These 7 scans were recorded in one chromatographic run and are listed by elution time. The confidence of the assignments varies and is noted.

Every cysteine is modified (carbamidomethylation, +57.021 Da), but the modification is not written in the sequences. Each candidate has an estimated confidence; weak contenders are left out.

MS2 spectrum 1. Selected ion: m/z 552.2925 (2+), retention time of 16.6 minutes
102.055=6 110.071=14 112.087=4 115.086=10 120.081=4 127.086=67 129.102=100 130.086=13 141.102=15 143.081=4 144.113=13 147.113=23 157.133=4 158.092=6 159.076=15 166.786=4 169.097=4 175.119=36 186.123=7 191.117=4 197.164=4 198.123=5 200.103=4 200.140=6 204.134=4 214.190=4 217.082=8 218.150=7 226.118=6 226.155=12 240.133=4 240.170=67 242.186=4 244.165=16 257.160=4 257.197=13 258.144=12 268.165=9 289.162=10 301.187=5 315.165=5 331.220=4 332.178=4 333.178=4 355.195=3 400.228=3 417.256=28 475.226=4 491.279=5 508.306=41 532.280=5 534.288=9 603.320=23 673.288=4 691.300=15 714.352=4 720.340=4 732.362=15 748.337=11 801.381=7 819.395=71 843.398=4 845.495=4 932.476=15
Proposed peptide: [+43.0058]-KLSEADNRK (0.98)
Assigned peaks:
m/z 102.055: imm(E)
m/z 112.087: imm(R-NH3)
m/z 129.102: y1-H2O+
m/z 130.086: y1-NH3+
m/z 144.113: a1+
m/z 147.113: y1+
m/z 257.197: a2+
m/z 268.165: b2-NH3+
m/z 355.195: b3-NH3+
m/z 400.228: y3-NH3+
m/z 417.256: y3+
m/z 532.280: y4+
m/z 603.320: y5+
m/z 714.352: y6-H2O+
m/z 732.362: y6+
m/z 819.395: y7+
m/z 932.476: y8+

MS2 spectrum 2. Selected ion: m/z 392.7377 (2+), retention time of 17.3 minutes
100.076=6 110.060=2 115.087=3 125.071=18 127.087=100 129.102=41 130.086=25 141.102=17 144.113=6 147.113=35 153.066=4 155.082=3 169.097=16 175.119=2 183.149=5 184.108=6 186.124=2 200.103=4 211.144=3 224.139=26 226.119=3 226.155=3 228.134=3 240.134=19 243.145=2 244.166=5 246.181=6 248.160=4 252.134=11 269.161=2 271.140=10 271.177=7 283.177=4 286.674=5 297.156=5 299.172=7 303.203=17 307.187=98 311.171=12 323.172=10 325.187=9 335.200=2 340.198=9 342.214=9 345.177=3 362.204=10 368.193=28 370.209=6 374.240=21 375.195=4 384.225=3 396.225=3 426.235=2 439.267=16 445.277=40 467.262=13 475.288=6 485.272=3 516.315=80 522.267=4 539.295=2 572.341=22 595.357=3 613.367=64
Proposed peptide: [+43.0058]-KPAAAGVK (0.99)
Assigned peaks:
m/z 129.102: y1-H2O+
m/z 130.086: y1-NH3+
m/z 141.102: int. PA-CO
m/z 144.113: a1+
m/z 147.113: y1+
m/z 169.097: int. PA
m/z 200.103: int. AAG
m/z 228.134: int. AGV
m/z 240.134: int. PAA
m/z 246.181: y2+
m/z 252.134: b2-NH3+
m/z 269.161: b2+
m/z 271.140: int. AAAG
m/z 299.172: int. AAGV
m/z 303.203: y3+
m/z 307.187: y7++
m/z 311.171: b7-NH3++
m/z 323.172: b3-NH3+
m/z 340.198: b3+
m/z 368.193: int. PAAAG
m/z 374.240: y4+
m/z 384.225: precursor-NH3++
m/z 445.277: y5+
m/z 467.262: int. PAAAGV
m/z 516.315: y6+
m/z 522.267: b6-NH3+
m/z 539.295: b6+
m/z 613.367: y7+

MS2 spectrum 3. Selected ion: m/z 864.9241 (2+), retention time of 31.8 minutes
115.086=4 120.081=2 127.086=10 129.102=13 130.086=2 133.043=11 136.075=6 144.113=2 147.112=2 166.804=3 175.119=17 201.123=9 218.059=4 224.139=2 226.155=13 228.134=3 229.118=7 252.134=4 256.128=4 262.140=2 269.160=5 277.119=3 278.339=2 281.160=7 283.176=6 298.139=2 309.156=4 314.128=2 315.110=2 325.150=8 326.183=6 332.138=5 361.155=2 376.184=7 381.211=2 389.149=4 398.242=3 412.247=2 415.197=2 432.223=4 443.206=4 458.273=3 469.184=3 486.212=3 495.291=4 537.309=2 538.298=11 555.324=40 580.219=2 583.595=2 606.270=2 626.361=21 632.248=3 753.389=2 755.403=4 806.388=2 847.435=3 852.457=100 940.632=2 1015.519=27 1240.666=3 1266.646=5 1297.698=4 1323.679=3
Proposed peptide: [+43.0058]-VECGPKYPEAPPSVR (0.95)
Assigned peaks:
m/z 115.086: a1+
m/z 133.043: imm(C(cam))
m/z 136.075: imm(Y)
m/z 175.119: y1+
m/z 218.059: int. CG
m/z 226.155: int. PK
m/z 283.176: int. GPK
m/z 298.139: int. PEA
m/z 315.110: int. CGP
m/z 381.211: int. PPSV
m/z 443.206: int. CGPK
m/z 458.273: y4+
m/z 537.309: y5-H2O+
m/z 538.298: y5-NH3+
m/z 555.324: y5+
m/z 626.361: y6+
m/z 755.403: y7+
m/z 852.457: y8+
m/z 1015.519: y9+
m/z 1240.666: y11+
m/z 1297.698: y12+

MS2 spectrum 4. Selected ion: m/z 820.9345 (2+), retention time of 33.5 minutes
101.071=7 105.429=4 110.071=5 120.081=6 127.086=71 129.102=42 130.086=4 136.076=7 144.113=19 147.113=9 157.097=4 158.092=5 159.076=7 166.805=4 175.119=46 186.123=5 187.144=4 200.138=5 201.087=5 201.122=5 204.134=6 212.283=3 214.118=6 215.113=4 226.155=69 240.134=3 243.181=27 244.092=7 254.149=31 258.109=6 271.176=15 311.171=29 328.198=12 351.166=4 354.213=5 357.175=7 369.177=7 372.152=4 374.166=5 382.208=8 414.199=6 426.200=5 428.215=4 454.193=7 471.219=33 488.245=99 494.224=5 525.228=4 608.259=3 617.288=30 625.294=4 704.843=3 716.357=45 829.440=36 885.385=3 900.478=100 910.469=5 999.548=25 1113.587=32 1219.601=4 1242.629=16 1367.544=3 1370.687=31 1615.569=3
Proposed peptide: [+43.0058]-KVGAENVAIVEPSER (0.99)
Assigned peaks:
m/z 129.102: int. VG-CO
m/z 144.113: a1+
m/z 157.097: int. VG
m/z 158.092: y1-NH3+
m/z 175.119: y1+
m/z 186.123: int. NV-CO
m/z 201.087: int. AE
m/z 214.118: int. NV
m/z 243.181: a2+
m/z 244.092: int. EN
m/z 254.149: b2-NH3+
m/z 258.109: int. GAE
m/z 271.176: b2+
m/z 311.171: b3-NH3+
m/z 328.198: b3+
m/z 357.175: int. VGAE
m/z 372.152: int. GAEN
m/z 374.166: y3-NH3+
m/z 382.208: b4-NH3+
m/z 414.199: int. AENV
m/z 471.219: y4-NH3+
m/z 488.245: y4+
m/z 617.288: y5+
m/z 625.294: b6-NH3+
m/z 716.357: y6+
m/z 829.440: y7+
m/z 900.478: y8+
m/z 999.548: y9+
m/z 1113.587: y10+
m/z 1242.629: y11+
m/z 1370.687: y13+

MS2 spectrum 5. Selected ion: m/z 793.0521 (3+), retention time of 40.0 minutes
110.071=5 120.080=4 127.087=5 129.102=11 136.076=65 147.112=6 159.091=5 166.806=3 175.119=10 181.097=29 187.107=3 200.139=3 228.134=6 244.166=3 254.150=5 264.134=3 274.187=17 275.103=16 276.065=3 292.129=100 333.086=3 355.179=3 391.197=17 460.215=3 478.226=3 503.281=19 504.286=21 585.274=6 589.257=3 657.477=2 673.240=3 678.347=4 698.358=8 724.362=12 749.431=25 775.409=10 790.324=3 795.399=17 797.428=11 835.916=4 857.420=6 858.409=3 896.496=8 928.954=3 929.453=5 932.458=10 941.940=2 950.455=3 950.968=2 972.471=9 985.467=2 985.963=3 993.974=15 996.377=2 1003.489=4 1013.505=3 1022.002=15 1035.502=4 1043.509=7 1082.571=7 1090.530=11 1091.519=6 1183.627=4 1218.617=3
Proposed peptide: YQVSWSLDHK[+43.0058]SAHAGTYEVR (0.80) or [+43.0058]-YQVSWSLDHKSAHAGTYEVR (0.15)
Same sequence; the site is what is uncertain.
Assigned peaks (top candidate):
m/z 110.071: imm(H)
m/z 136.076: imm(Y)
m/z 159.091: imm(W)
m/z 175.119: y1+
m/z 187.107: int. VS
m/z 200.139: int. QV-CO
m/z 228.134: int. QV
m/z 264.134: a2+
m/z 274.187: y2+
m/z 275.103: b2-NH3+
m/z 292.129: b2+
m/z 391.197: b3+
m/z 460.215: b4-H2O+
m/z 478.226: b4+
m/z 724.362: y6+
m/z 795.399: y7+
m/z 857.420: y15++
m/z 932.458: y8+
m/z 941.940: y16-NH3++
m/z 950.455: y16++
m/z 993.974: y17++
m/z 1003.489: y9+
m/z 1043.509: y18++
m/z 1090.530: y10+

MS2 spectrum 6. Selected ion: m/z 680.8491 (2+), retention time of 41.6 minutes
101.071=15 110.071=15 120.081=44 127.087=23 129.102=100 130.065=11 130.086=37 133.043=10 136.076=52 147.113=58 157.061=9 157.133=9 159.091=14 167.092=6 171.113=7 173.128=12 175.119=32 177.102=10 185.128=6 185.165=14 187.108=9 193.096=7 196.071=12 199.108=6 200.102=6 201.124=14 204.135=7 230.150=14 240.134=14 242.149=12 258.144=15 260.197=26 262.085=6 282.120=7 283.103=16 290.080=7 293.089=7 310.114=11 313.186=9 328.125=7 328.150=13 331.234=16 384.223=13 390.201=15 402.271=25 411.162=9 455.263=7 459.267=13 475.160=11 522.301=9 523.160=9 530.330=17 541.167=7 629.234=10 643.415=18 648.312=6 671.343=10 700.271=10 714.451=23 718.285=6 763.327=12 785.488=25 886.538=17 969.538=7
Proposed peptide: [+43.0058]-QGN[+0.9840]MTAALQAALK (0.65) or [+43.0058]-Q[+0.9840]GNMTAALQAALK (0.35)
Same sequence; the site is what is uncertain.
Assigned peaks (top candidate):
m/z 101.071: imm(Q)
m/z 129.102: y1-H2O+
m/z 130.086: y1-NH3+
m/z 147.113: y1+
m/z 260.197: y2+
m/z 313.186: int. ALQ
m/z 331.234: y3+
m/z 384.223: int. AALQ
m/z 402.271: y4+
m/z 475.160: b4+
m/z 530.330: y5+
m/z 629.234: b6-H2O+
m/z 643.415: y6+
m/z 700.271: b7-H2O+
m/z 714.451: y7+
m/z 718.285: b7+
m/z 785.488: y8+
m/z 886.538: y9+

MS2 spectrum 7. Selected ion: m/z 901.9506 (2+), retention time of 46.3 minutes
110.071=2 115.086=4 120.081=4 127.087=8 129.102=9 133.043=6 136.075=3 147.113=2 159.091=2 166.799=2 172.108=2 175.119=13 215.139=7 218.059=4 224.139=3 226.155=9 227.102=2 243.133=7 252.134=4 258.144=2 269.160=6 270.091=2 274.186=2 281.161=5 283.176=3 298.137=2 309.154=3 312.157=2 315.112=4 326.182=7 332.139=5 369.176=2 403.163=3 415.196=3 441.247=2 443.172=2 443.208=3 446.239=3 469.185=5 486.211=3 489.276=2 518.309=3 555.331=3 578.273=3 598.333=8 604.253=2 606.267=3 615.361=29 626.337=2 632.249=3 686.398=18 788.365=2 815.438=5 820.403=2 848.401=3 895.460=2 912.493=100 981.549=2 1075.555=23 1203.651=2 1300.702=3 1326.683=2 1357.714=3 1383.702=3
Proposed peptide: [+43.0058]-IECGPKYPEAPPFVR (0.99)
Assigned peaks:
m/z 120.081: imm(F)
m/z 129.102: a1+
m/z 133.043: imm(C(cam))
m/z 136.075: imm(Y)
m/z 175.119: y1+
m/z 218.059: int. CG
m/z 226.155: int. PK
m/z 227.102: int. PE
m/z 258.144: a2+
m/z 274.186: y2+
m/z 283.176: int. GPK
m/z 298.137: int. PEA
m/z 315.112: int. CGP
m/z 441.247: int. PPFV
m/z 443.208: int. CGPK
m/z 446.239: int. GPKY
m/z 518.309: y4+
m/z 598.333: y5-NH3+
m/z 615.361: y5+
m/z 686.398: y6+
m/z 815.438: y7+
m/z 895.460: y8-NH3+
m/z 912.493: y8+
m/z 1075.555: y9+
m/z 1203.651: y10+
m/z 1300.702: y11+
m/z 1357.714: y12+

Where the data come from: The sample was prepared from Homo sapiens. Recorded for this sample: clinical group: histologically normal; time: adult; material: CD4+ T cells; extract: SDS-PAGE gel protein fractionation; method: gel fractionation, LTQ Orbitrap Velos; fraction: 09. The protease used was trypsin. Precursors were fragmented using HCD.